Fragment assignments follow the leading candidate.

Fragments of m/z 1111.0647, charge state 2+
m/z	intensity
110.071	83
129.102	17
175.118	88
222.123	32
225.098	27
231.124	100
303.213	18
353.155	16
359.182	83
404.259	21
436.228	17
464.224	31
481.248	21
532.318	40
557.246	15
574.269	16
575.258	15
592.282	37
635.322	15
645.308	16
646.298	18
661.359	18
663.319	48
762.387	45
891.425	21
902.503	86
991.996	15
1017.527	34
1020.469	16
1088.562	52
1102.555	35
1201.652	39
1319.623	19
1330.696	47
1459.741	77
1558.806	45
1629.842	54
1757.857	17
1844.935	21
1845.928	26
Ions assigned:
imm H 110.071
y1 175.118
b2-H2O 222.123
internal HS 225.098
y2 303.213
internal HSQ 353.155
b3-H2O 359.182
y3 404.259
a4 436.228
b4 464.224
internal KHSQ 481.248
y4 532.318
b5-H2O 574.269
b5-NH3 575.258
b5 592.282
a6 635.322
b6-H2O 645.308
b6-NH3 646.298
y5 661.359
b6 663.319
b7 762.387
b8 891.425
y7 902.503
y8 1017.527
b9 1020.469
y9 1088.562
prec-NH3^2 1102.555
y10 1201.652
b12 1319.623
y11 1330.696
y12 1459.741
y13 1558.806
y14 1629.842
y16 1844.935
y16 iso1 1845.928
Candidate: [Gln->pyro-Glu]-QKHSQAVEELADQLEQTKR, 0.99
Modified residues: cyclisation to pyroglutamate on the N-terminus | Chemical formula: C93H153N29O34 | Calculated mass: 2220.1135 Da | Share of listed intensity explained: 89% | Bonds covered: 15 of 18 | Species: Mus musculus

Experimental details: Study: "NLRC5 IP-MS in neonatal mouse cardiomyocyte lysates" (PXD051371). The sample is from Mus musculus. The digestion used trypsin. Acquired on Q Exactive HF with HCD.